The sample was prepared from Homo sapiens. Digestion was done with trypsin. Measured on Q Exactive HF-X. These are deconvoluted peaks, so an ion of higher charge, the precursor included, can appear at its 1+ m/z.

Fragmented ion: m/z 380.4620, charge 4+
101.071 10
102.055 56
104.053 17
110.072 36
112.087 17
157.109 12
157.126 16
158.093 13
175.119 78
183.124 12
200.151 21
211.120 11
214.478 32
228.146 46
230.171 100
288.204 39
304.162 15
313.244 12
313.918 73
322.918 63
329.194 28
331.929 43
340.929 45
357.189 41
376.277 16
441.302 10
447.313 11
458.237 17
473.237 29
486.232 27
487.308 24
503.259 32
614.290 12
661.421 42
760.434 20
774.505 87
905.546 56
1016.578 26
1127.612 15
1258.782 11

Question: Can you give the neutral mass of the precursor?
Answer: M = (m/z − 1.00728) × 4 = 1517.819 Da.

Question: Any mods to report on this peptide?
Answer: Yes, the peptide carries a TMT 6/10/11-plex tag on K8.

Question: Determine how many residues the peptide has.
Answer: The peptide is 10 residues long.

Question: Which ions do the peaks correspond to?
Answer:
175.119,y1 +R
304.162,y2 +E
661.421,y3 +K[+229.1629]
774.505,y4 +L
905.546,y5 +M
228.146,b2 +RA
357.189,b3 +E
486.232,b4 +E
614.290,b5 +Q
157.109,y1-H2O
158.093,y1-NH3
1016.578,y6-NH3
211.120,b2-NH3
200.151,a2
329.194,a3
458.237,a4
487.308,internal K[+229.1629]E
101.071,imm Q
102.055,imm E
104.053,imm M
112.087,imm R-NH3
230.171,cleaved tag

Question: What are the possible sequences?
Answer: RAEEQMLK[+229.1629]ER
Confidence in the match: almost certain

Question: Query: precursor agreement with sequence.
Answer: Referenced to the computed m/z of 380.4620, the error is +0.1 ppm.

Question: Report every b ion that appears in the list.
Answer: b2, b3, b4 and b5.

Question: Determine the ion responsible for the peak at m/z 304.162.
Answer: m/z 304.162, ion y2, the last 2 residues (ER), charge 1+.

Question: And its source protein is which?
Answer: Eukaryotic translation initiation factor 3 subunit A (EIF3A, Q14152), residues 817 to 826.